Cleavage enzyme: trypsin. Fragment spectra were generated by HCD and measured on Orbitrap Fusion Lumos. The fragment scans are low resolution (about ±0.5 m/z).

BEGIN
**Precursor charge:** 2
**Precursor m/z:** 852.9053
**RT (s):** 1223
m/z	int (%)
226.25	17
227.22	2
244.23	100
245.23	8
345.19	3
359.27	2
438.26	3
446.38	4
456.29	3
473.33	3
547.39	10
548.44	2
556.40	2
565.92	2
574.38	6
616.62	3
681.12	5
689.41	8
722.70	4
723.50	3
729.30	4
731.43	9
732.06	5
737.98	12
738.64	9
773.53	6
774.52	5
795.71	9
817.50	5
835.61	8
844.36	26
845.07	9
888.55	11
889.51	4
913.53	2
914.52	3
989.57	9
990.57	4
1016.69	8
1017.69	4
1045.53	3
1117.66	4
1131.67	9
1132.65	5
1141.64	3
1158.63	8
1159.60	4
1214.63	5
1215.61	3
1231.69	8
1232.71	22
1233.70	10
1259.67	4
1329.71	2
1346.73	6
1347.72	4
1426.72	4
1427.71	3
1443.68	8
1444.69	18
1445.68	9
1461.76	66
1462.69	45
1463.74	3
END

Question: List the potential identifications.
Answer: DDNKTDKNNITSDPK (very high, 99%)

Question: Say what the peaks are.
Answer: 226.25 -> y2-H2O | 244.23 -> y2 | 345.19 -> b3 | 359.27 -> y3 | 446.38 -> y4 | 456.29 -> b4-NH3 | 473.33 -> b4 | 547.39 -> y5 | 548.44 -> y5 iso1 | 556.40 -> b5-H2O | 574.38 -> b5 | 681.12 -> y12++ | 689.41 -> b6 | 731.43 -> b13++ | 737.98 -> y13++ | 795.71 -> y14++ | 817.50 -> b7 | 888.55 -> y8 | 889.51 -> y8 iso1 | 913.53 -> b8-H2O | 914.52 -> b8-NH3 | 1016.69 -> y9 | 1017.69 -> y9 iso1 | 1045.53 -> b9 | 1131.67 -> y10 | 1132.65 -> y10 iso1 | 1141.64 -> b10-NH3 | 1158.63 -> b10 | 1159.60 -> b10 iso1 | 1214.63 -> y11-H2O | 1231.69 -> a11 | 1232.71 -> y11 | 1233.70 -> y11 iso1 | 1259.67 -> b11 | 1329.71 -> b12-NH3 | 1346.73 -> b12 | 1347.72 -> b12 iso1 | 1443.68 -> b13-H2O | 1444.69 -> b13-NH3 | 1445.68 -> b13-NH3 iso1 | 1461.76 -> b13 | 1462.69 -> b13 iso1

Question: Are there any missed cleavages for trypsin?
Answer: 2 left uncut: after K4 and K7.

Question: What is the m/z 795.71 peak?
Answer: The peak at m/z 795.71 is the ion y14++, which here means the last 14 residues (DNKTDKNNITSDPK), charge 2+.

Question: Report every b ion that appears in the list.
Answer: b3, b4, b5, b6, b7, b9, b10, b11, b12 and b13.